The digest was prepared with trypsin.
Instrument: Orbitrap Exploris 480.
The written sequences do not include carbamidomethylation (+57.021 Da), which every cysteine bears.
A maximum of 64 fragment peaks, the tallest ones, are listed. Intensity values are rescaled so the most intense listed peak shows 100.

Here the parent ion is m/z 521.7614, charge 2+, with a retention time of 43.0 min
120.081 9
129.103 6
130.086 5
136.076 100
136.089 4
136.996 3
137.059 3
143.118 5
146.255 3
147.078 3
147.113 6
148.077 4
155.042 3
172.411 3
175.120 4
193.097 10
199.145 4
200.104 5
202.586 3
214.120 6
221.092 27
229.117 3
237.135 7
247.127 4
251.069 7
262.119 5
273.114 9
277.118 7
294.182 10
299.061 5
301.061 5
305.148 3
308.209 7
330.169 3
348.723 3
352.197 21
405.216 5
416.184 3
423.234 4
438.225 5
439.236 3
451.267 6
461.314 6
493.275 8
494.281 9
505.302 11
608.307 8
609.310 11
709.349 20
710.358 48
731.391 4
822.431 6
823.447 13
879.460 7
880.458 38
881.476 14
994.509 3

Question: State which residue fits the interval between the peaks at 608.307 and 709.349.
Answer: Subtraction gives 101.042, which matches the residue mass of threonine (T) (101.048).

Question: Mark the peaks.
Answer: immonium F 120.081, y1-H2O 129.103, y1-NH3 130.086, immonium Y 136.076, y1 147.113, a2 193.097, int AQ 200.104, b2 221.092, y2 294.182, int ITD 330.169, y3-NH3 405.216, y4 493.275, y5 608.307, y6 709.349, y7 822.431, y8 879.460

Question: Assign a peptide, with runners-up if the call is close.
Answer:
1) YGITDAQFK (99%)